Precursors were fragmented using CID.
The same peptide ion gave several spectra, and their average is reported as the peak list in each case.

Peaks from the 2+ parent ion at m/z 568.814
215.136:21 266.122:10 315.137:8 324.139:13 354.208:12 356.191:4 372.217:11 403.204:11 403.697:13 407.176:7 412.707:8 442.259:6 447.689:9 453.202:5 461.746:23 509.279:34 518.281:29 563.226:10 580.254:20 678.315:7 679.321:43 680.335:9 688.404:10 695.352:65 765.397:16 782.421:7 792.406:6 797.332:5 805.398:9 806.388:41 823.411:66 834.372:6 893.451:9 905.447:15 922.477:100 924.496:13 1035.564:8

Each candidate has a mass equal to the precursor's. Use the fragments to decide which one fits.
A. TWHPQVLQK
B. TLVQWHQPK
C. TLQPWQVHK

B, peptide TLVQWHQPK.

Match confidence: 99%
Labelled peaks: 372.22 is y3, 509.28 is y4, 695.35 is y5, 823.41 is y6, 922.48 is y7, 461.75 is y7++, 1035.56 is y8, 518.28 is y8++, 215.14 is b2, 442.26 is b4, 765.40 is b6, 893.45 is b7, 354.21 is y3-H2O, 678.32 is y5-NH3, 806.39 is y6-NH3, 403.70 is y6-NH3++, 905.45 is y7-NH3, 266.12 is int(HQ), 315.14 is int(QW), 324.14 is int(WH), 580.25 is int(QWHQ)